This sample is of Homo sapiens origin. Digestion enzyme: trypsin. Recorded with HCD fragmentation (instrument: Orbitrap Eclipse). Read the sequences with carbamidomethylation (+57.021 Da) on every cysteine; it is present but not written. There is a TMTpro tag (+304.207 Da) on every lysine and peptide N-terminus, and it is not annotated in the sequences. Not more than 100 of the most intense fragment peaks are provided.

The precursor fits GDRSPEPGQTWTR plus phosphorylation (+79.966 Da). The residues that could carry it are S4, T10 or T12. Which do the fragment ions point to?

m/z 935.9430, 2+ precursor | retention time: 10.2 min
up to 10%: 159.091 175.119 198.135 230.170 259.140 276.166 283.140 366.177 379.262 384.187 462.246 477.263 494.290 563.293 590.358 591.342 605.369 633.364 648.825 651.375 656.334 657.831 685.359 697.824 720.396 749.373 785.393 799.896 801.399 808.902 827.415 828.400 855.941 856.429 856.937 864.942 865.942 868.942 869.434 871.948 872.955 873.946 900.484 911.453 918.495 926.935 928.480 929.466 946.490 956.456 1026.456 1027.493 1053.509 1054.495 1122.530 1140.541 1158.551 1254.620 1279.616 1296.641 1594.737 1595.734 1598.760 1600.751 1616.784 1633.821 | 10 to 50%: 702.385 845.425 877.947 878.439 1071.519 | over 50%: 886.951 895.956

The modification is located at S4, i.e. GDRS[+79.9663]PEPGQTWTR. Compatible with y4 at 563.293, y7 at 845.425 and y9 at 1071.519: S4. Not compatible: T10. The ions y3 at 462.246, y7 at 845.425 and y9 at 1071.519 fit S4 and not T12.

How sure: secure
Identified fragments: y1 (175.119); y2 (276.166); y3 (462.246); y4 (563.293); y7 (845.425); y9 (1071.519); b2 (477.263); b3 (633.364); b6 (1026.456); y2-NH3 (259.140); y6-NH3(2+) (366.177); y7-H2O (827.415); y7-NH3 (828.400); y8-H2O (956.456); y9-H2O (1053.509); y9-NH3 (1054.495); y10-H3PO4 (1140.541); y11-H3PO4 (1296.641); y11-H3PO4(2+) (648.825); b4-H3PO4 (702.385); b6-H3PO4 (928.480); b10-H3PO4(2+) (656.334); b11-H3PO4(2+) (749.373); b12-H3PO4(2+) (799.896); a3 (605.369); p-H3PO4(2+) (886.951); p-H2O(2+) (926.935); int(PGQ) (283.140); int(PGQT) (384.187); immonium W (159.091)